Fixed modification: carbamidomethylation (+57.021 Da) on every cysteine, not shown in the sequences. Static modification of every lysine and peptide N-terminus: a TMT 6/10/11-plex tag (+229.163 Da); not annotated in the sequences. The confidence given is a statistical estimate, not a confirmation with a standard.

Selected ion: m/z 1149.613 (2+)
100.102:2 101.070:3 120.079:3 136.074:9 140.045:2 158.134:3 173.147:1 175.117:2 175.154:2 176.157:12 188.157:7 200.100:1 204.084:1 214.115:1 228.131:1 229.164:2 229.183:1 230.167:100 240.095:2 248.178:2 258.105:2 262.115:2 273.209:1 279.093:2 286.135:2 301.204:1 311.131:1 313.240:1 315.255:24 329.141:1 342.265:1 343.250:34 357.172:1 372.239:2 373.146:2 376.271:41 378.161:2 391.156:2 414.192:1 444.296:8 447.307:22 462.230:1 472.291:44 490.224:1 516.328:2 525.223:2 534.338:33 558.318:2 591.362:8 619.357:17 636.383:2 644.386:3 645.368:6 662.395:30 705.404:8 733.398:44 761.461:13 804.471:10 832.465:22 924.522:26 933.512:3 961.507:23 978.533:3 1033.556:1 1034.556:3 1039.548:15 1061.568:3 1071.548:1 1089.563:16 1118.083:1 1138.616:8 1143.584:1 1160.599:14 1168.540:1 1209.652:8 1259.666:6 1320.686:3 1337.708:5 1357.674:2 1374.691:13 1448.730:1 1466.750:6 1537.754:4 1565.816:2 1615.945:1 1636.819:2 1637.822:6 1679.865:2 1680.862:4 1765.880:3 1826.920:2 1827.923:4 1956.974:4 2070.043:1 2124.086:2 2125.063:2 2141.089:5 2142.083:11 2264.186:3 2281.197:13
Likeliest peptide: IEFNVEQAVDYVQSAK
ID confidence: very strong, 99%
Molecular formula: C98[13C]8H166N22[15N]2O32
Calculated mass: 2297.2309 Da
Intensity explained: 85%
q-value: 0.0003
From protein: t-SNARE coiled-coil homology domain-containing protein (NEMVEDRAFT_v1g235418, A7SG06)
Position in protein: 242-257
Neutral mass: 2297.211 Da
Peak annotations: y1 +K 376.271, y2 +A 447.307, y3 +S 534.338, y4 +Q 662.395, y5 +V 761.461, y6 +Y 924.522, y7 +D 1039.548, y8 +V 1138.616, y9 +A 1209.652, y10 +Q 1337.708, y11 +E 1466.750, y12 +V 1565.816, y13 +N 1679.865, y14 +F 1826.920, b1 +I 343.250, b2 +E 472.291, b3 +F 619.357, b4 +N 733.398, b5 +V 832.465, b6 +E 961.507, b7 +Q 1089.563, b8 +A 1160.599, b9 +V 1259.666, b10 +D 1374.691, b11 +Y 1537.754, b12 +V 1636.819, y3-H2O 516.328, y4-H2O 644.386, y4-NH3 645.368, y10-NH3 1320.686, y11-H2O 1448.730, b7-H2O 1071.548, b10-NH3 1357.674, a1 315.255, a2 444.296, a3 591.362, a4 705.404, a5 804.471, a6 933.512, a7 1061.568, QA internal 200.100, NV internal 214.115, VQ internal 228.131, EQ-H2O internal 240.095, EQ internal 258.105, FN internal 262.115, DY internal 279.093, AVD internal 286.135, EQA-H2O internal 311.131, EQA internal 329.141, VEQ internal 357.172, EFN-H2O internal 373.146, VDY internal 378.161, EFN internal 391.156, QAVD internal 414.192, EFNV internal 490.224, imm. Q 101.070, imm. F 120.079, imm. Y 136.074, cleaved tag 230.167

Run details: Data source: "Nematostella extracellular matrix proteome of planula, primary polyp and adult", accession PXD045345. The biological material was derived from Nematostella vectensis. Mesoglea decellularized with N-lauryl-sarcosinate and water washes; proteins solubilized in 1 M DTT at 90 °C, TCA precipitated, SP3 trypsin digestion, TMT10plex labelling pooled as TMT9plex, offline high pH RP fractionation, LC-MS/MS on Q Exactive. Experimental condition: material: decellularized mesoglea (extracellular matrix). Protein digestion was performed with trypsin. The data come from Q Exactive.